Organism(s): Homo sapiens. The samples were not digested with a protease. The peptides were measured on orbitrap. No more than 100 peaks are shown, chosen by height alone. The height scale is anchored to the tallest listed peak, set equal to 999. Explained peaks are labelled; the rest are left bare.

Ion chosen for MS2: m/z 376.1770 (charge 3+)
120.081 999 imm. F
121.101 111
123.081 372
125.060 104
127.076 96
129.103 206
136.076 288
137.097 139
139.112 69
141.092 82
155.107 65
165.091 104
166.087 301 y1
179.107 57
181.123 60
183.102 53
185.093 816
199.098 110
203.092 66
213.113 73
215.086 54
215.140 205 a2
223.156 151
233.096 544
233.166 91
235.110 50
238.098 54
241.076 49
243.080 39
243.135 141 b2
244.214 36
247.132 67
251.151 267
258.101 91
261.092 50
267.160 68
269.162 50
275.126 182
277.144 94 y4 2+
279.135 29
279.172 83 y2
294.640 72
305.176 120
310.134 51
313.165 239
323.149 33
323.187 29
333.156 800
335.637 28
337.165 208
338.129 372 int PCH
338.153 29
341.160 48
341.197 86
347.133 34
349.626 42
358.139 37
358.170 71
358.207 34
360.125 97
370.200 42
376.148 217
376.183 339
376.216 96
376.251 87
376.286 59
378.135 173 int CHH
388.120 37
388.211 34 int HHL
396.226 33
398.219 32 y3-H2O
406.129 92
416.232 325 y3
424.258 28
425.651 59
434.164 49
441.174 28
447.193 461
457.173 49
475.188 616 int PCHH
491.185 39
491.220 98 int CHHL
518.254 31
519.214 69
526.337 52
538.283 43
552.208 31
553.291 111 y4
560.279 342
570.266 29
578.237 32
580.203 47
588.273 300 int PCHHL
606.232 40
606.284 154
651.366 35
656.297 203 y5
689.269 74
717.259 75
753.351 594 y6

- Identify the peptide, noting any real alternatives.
  IEMPCHHLF - 0.99